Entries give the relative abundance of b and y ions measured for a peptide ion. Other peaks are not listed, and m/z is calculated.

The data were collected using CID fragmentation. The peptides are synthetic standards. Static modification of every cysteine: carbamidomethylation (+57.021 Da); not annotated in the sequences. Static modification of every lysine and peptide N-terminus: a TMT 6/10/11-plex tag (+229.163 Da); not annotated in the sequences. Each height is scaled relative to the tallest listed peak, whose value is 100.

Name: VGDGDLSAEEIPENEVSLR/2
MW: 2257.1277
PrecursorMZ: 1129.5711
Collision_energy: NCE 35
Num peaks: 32
329.2386 3 b1
375.2350 2 y3
386.2601 4 b2
474.3035 10 y4
501.2870 81 b3
558.3085 3 b4
603.3461 3 y5
673.3354 75 b5
717.3890 21 y6
786.4195 13 b6
846.4316 3 y7
873.4515 12 b7
943.4843 100 y8
944.4886 32 b8
1056.5684 33 y9
1073.5312 23 b9
1185.6110 23 y10
1202.5739 55 b10
1314.6536 14 y11
1315.6578 76 b11
1385.6907 16 y12
1412.7107 1 b12
1472.7228 22 y13
1541.7533 10 b13
1585.8068 73 y14
1655.7961 2 b14
1700.8337 3 y15
1757.8552 86 y16
1784.8387 6 b15
1872.8822 3 y17
1883.9072 3 b16
1929.9036 16 y18

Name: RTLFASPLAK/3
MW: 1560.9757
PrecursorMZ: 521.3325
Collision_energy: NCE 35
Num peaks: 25
193.6393 1 b1++
244.1631 3 b2++
280.7021 2 y3++
300.7052 3 b3++
329.2285 35 y4++
372.7445 5 y5++
374.2394 9 b4++
376.2757 34 y1
386.2713 2 b1
409.7579 17 b5++
447.3128 100 y2
453.2740 46 b6++
487.3190 10 b2
501.8003 18 b7++
558.3423 44 b8++
560.3969 38 y3
593.8609 21 b9++
600.4031 2 b3
657.4497 59 y4
744.4817 9 y5
747.4715 5 b4
815.5188 4 y6
818.5086 12 b5
905.5406 21 b6
1115.6775 1 b8

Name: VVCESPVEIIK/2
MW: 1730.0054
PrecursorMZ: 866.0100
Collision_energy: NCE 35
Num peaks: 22
329.2386 40 b1
376.2757 56 y1
428.3070 34 b2
464.3075 1 y6++
489.3598 42 y2
588.3377 24 b3
602.4438 46 y3
701.8943 2 y10++
717.3802 75 b4
731.4865 29 y4
804.4123 83 b5
830.5549 8 y5
901.4651 3 b6
927.6076 100 y6
1000.5335 23 b7
1014.6396 80 y7
1129.5760 66 b8
1143.6823 25 y8
1242.6602 47 b9
1303.7129 57 y9
1355.7443 49 b10
1402.7814 71 y10

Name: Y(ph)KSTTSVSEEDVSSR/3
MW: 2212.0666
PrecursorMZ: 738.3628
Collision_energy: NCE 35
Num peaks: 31
262.1510 1 y2
349.1830 4 y3
415.7325 2 b2++
448.2514 68 y4
459.2485 3 b3++
473.1999 4 b1
509.7724 2 b4++
560.2962 5 b5++
563.2784 18 y5
598.2755 2 y11++
603.8123 10 b6++
648.7993 3 y12++
653.3464 10 b7++
692.3210 16 y6
696.8624 6 b8++
761.3837 15 b9++
821.3635 9 y7
825.9050 18 b10++
830.4578 1 b2
870.9443 8 y14++
883.4185 100 b11++
908.3956 33 y8
932.9527 15 b12++
976.4688 2 b13++
1007.4640 13 y9
1018.5375 2 b4
1019.9847 15 b14++
1094.4960 13 y10
1195.5437 8 y11
1296.5914 3 y12
1383.6234 2 y13

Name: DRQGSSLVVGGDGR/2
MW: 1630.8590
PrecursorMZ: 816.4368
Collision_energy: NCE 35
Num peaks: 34
232.1404 15 y2
330.1772 1 y7++
345.1971 9 b1
404.1888 2 y4
461.2103 4 y5
473.7513 3 y10++
487.2668 3 b7++
501.2982 6 b2
502.2620 1 y11++
536.8011 8 b8++
560.2787 5 y6
586.3353 5 b9++
614.8460 3 b10++
629.3568 3 b3
644.3419 100 y13++
659.3471 6 y7
686.3783 3 b4
700.8702 26 b12++
729.3809 15 b13++
772.4312 8 y8
773.4103 3 b5
859.4632 3 y9
860.4424 2 b6
946.4952 3 y10
973.5264 3 b7
1003.5167 7 y11
1072.5948 8 b8
1131.5753 10 y12
1171.6632 7 b9
1228.6847 3 b10
1285.7062 2 b11
1287.6764 3 y13
1400.7332 79 b12
1457.7546 6 b13

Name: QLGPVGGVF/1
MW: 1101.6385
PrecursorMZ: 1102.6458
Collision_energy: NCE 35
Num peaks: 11
358.2288 17 b1
471.3128 27 b2
528.3343 26 b3
575.3188 5 y6
625.3871 5 b4
632.3402 5 y7
724.4555 41 b5
745.4243 12 y8
781.4769 24 b6
838.4984 44 b7
937.5668 100 b8

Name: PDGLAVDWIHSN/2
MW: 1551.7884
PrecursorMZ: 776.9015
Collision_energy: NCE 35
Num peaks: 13
357.1517 20 y3
442.2499 20 b2
612.3555 7 b4
656.3151 20 y5
667.3588 57 b10++
683.3926 17 b5
710.8748 53 b11++
782.4610 10 b6
897.4879 67 b7
1054.5316 7 y9
1083.5673 37 b8
1111.5531 10 y10
1196.6512 100 b9

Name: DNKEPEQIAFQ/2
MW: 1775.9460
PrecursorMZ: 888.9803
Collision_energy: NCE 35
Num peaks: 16
294.1448 1 y2
345.1971 5 b1
521.8003 1 b5++
586.3216 11 b6++
650.3509 30 b7++
706.8929 50 b8++
742.4115 100 b9++
815.9457 50 b10++
816.4980 25 b3
832.4199 5 y7
945.5406 15 b4
1171.6359 4 b6
1299.6945 3 b7
1412.7786 3 b8
1432.7633 5 y10
1483.8157 3 b9

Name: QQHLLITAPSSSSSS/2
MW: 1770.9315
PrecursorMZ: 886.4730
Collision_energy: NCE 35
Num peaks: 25
358.2288 1 b1
454.1780 3 y5
486.2874 4 b2
532.3267 3 b7++
567.8453 9 b8++
616.3716 3 b9++
623.3463 8 b3
638.2628 100 y7
643.8329 1 y13++
659.8876 5 b10++
703.4037 2 b11++
709.2999 28 y8
736.4304 22 b4
746.9197 5 b12++
790.4357 5 b13++
810.3476 21 y9
833.9517 13 b14++
849.5144 45 b5
923.4316 11 y10
962.5984 68 b6
1036.5157 5 y11
1063.6461 24 b7
1134.6832 65 b8
1149.5997 2 y12
1286.6587 2 y13

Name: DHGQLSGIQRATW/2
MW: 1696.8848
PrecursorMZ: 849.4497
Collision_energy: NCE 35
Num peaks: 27
345.1971 58 b1
416.2272 1 y7++
462.7405 5 b7++
482.2561 16 b2
516.2853 2 y9++
519.2825 2 b8++
533.2831 7 y4
539.2775 8 b3
583.3118 7 b9++
661.3416 49 y5
667.3361 33 b4
677.3547 14 y12++
696.8809 20 b11++
747.4047 30 b12++
774.4257 6 y6
780.4202 26 b5
831.4471 45 y7
867.4522 5 b6
918.4792 34 y8
924.4736 9 b7
1031.5632 23 y9
1037.5577 22 b8
1159.6218 10 y10
1165.6163 11 b9
1216.6433 39 y11
1353.7021 100 y12
1392.7545 1 b11